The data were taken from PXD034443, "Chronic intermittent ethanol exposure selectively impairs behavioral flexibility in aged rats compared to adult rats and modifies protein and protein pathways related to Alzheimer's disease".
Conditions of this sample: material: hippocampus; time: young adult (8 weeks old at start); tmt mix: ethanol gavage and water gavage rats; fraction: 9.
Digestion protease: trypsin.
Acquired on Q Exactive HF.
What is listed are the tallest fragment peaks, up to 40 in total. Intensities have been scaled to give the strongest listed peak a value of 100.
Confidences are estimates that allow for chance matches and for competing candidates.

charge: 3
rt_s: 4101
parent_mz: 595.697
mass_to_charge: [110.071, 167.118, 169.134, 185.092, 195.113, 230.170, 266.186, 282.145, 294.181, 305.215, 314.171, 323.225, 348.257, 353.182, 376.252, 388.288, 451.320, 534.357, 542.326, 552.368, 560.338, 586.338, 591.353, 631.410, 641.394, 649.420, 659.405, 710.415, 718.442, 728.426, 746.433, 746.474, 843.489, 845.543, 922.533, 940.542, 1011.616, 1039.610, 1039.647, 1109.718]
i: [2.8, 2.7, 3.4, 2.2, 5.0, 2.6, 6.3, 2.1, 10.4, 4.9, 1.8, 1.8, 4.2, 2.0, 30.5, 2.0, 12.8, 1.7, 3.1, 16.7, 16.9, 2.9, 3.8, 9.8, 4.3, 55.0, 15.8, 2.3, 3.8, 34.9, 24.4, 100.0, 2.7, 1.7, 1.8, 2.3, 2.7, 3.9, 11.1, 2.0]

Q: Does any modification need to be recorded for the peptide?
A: Yes. On the peptide: a TMTpro tag on the N-terminus and a TMTpro tag on K12.

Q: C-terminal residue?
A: The residue is lysine (K).

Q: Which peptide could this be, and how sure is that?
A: [+304.2071]-APSVSPPVPPTK[+304.2071]
Confidence: 0.99
Competing matches: none in contention

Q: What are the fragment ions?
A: [(451.320, "y1 +K[+304.2071]"), (552.368, "y2 +T"), (649.420, "y3 +P"), (746.474, "y4 +P"), (845.543, "y5 +V"), (1039.647, "y7 +PP"), (376.252, "b1 +[+304.2071]-A"), (560.338, "b3 +PS"), (659.405, "b4 +V"), (746.433, "b5 +S"), (843.489, "b6 +P"), (940.542, "b7 +P"), (1039.610, "b8 +V"), (534.357, "y2-H2O"), (631.410, "y3-H2O"), (542.326, "b3-H2O"), (641.394, "b4-H2O"), (728.426, "b5-H2O"), (922.533, "b7-H2O"), (348.257, "a1"), (718.442, "a5"), (1011.616, "a8"), (167.118, "internal PP-CO"), (185.092, "internal PS"), (195.113, "internal PP"), (282.145, "internal SPP"), (294.181, "internal PPV"), (305.215, "cleaved tag")]

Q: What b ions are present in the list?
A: b1, b3, b4, b5, b6, b7 and b8.

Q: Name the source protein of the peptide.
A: WAS/WASL-interacting protein family member 3 (Wipf3, Q9Z0G8), residues 204 to 215.

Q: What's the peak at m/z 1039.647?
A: m/z 1039.647 is assigned as y7, that is, the last 7 residues (PPVPPTK), charge 1+.

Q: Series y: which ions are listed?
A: y1, y2, y3, y4, y5 and y7.